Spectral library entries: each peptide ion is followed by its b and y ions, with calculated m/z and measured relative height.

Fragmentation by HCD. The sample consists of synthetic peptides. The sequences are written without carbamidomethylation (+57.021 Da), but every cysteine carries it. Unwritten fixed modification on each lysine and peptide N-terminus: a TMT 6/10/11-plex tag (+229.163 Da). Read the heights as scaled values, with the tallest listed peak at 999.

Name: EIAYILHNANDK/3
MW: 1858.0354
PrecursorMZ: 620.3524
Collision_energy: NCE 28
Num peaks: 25
359.213 50 b1
376.276 310 y1
395.716 30 y5^2
464.246 929 y6^2
472.297 40 b2
491.303 170 y2
520.788 200 y7^2
535.316 729 b7^2
543.334 130 b3
577.330 30 y8^2
592.337 969 b8^2
605.346 569 y3
627.856 549 b9^2
676.383 669 y4
684.877 130 b10^2
694.380 20 y10^2
706.397 370 b4
742.391 190 b11^2
750.922 60 y11^2
790.426 999 y5
819.481 639 b5
927.485 190 y6
932.565 879 b6
1040.569 40 y7
1069.624 20 b7

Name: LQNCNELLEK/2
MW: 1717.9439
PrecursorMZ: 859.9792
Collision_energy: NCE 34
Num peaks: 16
343.254 829 b1
376.276 999 y1
471.313 529 b2
505.318 559 y2
585.356 230 b3
618.402 410 y3
731.486 310 y4
745.386 140 b4
974.572 120 y6
988.472 310 b6
1101.556 230 b7
1134.603 100 y7
1214.640 160 b8
1248.646 130 y8
1343.683 150 b9
1376.704 120 y9

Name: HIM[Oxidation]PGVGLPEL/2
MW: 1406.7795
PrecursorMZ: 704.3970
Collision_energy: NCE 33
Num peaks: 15
132.102 10 y1
261.145 70 y2
358.197 999 y3
367.229 120 b1
391.215 250 b5^2
440.749 150 b6^2
469.260 490 b7^2
471.281 20 y4
480.313 170 b2
525.802 40 b8^2
627.349 350 b3
781.423 50 b5
880.491 80 b6
937.513 160 b7
1050.597 290 b8

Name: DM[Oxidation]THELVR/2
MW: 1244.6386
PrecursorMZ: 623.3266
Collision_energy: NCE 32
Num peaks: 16
175.119 999 y1
274.187 70 y2
345.197 430 b1
365.673 110 b4^2
387.271 589 y3
430.195 559 b5^2
486.737 470 b6^2
516.314 60 y4
536.271 190 b7^2
653.373 350 y5
730.339 80 b4
754.421 170 y6
859.382 240 b5
901.456 170 y7
972.466 170 b6
1071.534 260 b7

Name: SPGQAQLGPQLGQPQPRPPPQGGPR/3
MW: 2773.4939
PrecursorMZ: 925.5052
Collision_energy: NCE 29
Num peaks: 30
175.119 59 y1
317.202 823 b1
386.215 29 y4
403.219 59 y8^2
471.276 59 b3
529.796 59 y10^2
599.335 176 b4
642.352 147 y12^2
670.372 147 b5
708.379 29 y7
734.892 88 y14^2
791.434 59 y15^2
798.431 294 b6
805.432 382 y8
903.990 176 y17^2
911.515 353 b7
932.500 470 y18^2
968.536 264 b8
985.542 147 b17^2
989.042 235 y19^2
1053.072 147 y20^2
1088.590 264 y21^2
1152.620 59 y22^2
1181.130 88 y23^2
1193.648 59 b10
1223.661 29 b22^2
1229.657 999 y24^2
1300.698 88 b24^2
1306.732 59 b11
1491.812 88 b13

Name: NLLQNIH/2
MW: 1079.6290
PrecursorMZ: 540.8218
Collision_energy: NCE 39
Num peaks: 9
156.077 999 y1
269.161 80 y2
344.213 140 b1
383.204 30 y3
457.297 410 b2
570.381 380 b3
698.440 340 b4
812.483 470 b5
925.567 60 b6

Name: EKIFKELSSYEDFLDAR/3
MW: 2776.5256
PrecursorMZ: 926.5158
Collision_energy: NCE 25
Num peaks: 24
175.119 50 y1
246.156 999 y2
361.183 10 y3
621.336 250 y5
667.444 50 b5^2
731.965 110 b6^2
736.362 40 y6
788.508 110 b7^2
832.023 50 b8^2
865.405 10 y7
875.540 30 b9^2
901.462 20 y13^2
957.071 30 b10^2
974.996 10 y14^2
1021.592 50 b11^2
1031.538 10 y15^2
1079.106 270 b12^2
1115.500 20 y9
1202.532 20 y10
1209.182 10 b14^2
1210.167 20 y16^2
1266.696 480 b15^2
1302.214 20 b16^2
1315.616 20 y11

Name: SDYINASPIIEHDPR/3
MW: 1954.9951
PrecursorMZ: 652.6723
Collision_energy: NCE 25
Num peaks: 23
175.119 40 y1
262.632 10 y4^2
272.172 999 y2
383.696 20 y6^2
387.199 10 y3
432.229 30 b2
488.764 130 y8^2
524.258 40 y4
532.280 20 y9^2
595.292 130 b3
708.377 140 b4
766.384 90 y6
785.409 20 b12^2
822.419 110 b5
842.923 819 b13^2
879.468 40 y7
893.457 90 b6
976.521 260 y8
980.489 190 b7
1063.553 40 y9
1190.625 30 b9
1303.710 20 b10
1432.752 20 b11

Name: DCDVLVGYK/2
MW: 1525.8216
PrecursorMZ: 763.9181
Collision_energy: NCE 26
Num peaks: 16
345.197 320 b1
376.276 380 y1
505.228 90 b2
539.339 130 y2
596.361 849 y3
620.255 999 b3
695.429 370 y4
719.323 410 b4
808.513 410 y5
832.407 519 b5
907.581 679 y6
931.476 589 b6
988.497 220 b7
1022.608 60 y7
1151.560 230 b8
1182.639 230 y8

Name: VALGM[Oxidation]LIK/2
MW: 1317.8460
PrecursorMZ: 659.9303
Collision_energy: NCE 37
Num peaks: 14
329.239 999 b1
376.276 905 y1
400.276 999 b2
489.360 390 y2
513.360 671 b3
570.381 343 b4
602.444 328 y3
717.417 140 b5
749.479 31 y4
806.501 172 y5
830.501 125 b6
919.585 109 y6
943.585 109 b7
990.622 203 y7

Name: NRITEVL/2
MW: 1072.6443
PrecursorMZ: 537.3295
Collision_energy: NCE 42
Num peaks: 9
132.102 390 y1
231.170 280 y2
344.213 70 b1
357.727 130 b4^2
422.248 999 b5^2
471.782 130 b6^2
500.314 70 b2
613.398 60 b3
843.489 190 b5